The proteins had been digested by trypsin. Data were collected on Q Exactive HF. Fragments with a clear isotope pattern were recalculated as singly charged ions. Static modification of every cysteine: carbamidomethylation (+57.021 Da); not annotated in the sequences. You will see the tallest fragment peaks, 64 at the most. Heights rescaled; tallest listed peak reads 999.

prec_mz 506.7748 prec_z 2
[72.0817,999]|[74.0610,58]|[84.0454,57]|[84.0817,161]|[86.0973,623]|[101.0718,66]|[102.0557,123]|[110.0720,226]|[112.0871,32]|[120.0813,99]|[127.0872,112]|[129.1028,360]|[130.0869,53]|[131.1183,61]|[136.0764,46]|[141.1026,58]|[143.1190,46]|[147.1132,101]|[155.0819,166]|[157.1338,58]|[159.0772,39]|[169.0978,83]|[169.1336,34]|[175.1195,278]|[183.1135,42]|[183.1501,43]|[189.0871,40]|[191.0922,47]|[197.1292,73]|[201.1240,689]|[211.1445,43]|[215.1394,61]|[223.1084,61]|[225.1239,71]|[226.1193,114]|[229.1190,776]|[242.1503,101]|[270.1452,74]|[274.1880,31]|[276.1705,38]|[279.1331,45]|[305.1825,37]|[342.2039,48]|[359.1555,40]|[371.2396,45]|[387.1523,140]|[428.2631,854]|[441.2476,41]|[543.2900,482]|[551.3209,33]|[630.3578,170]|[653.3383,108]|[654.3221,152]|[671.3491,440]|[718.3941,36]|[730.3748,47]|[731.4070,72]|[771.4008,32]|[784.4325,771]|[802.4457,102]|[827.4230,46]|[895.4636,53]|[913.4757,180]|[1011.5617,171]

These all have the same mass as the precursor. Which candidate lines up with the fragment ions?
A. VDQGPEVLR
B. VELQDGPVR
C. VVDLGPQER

Option B.

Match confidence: secure
Peak annotations: 72.08 Imm-V | 84.05 Imm-E-H2O | 86.10 Imm-L/I | 101.07 Imm-Q | 102.06 Imm-E | 112.09 Imm-R-NH3 | 127.09 int. GP-CO | 155.08 int. GP | 169.13 int. PV-CO | 175.12 y1 | 197.13 int. PV | 201.12 a2 | 229.12 b2 | 242.15 int. LQ | 274.19 y2 | 342.20 b3 | 371.24 y3 | 428.26 y4 | 543.29 y5 | 653.34 y6-H2O | 654.32 y6-NH3 | 671.35 y6 | 784.43 y7 | 895.46 y8-H2O | 913.48 y8